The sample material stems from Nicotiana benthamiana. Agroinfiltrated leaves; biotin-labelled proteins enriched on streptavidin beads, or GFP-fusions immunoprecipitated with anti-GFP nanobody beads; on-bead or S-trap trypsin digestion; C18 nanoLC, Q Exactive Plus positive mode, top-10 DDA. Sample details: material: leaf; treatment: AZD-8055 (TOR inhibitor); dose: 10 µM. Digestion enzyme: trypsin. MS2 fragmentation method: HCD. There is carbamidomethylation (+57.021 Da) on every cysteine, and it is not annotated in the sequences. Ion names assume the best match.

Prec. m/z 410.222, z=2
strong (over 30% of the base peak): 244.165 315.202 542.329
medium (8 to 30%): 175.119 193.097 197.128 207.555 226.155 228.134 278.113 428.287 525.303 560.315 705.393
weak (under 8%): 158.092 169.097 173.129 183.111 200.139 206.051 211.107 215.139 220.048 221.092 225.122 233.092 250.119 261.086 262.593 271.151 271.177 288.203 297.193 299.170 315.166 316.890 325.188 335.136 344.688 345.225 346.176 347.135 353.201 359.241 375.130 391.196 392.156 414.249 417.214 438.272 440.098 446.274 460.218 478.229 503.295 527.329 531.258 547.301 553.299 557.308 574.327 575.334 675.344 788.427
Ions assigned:
169.10	internal-AP
193.10	internal-GY-28
200.14	internal-NI-28
221.09	internal-GY
226.16	y2-18
228.13	internal-NI
244.17	y2
250.12	a3
278.11	b3
297.19	y3-18
299.17	internal-NIA
315.20	y3
335.14	internal-GYN
344.69	y6-17(2+)
353.20	y6(2+)
375.13	b4-17
391.20	internal-YNI
392.16	b4
428.29	y4
525.30	y5-17
542.33	y5
705.39	y6
Sequence: GGYNIAPK [very high, 99%]
Monoisotopic mass: 818.4287 Da
Matched intensity: 67%
Bonds covered: 5 of 7
Order not shown by the fragments: P7-K8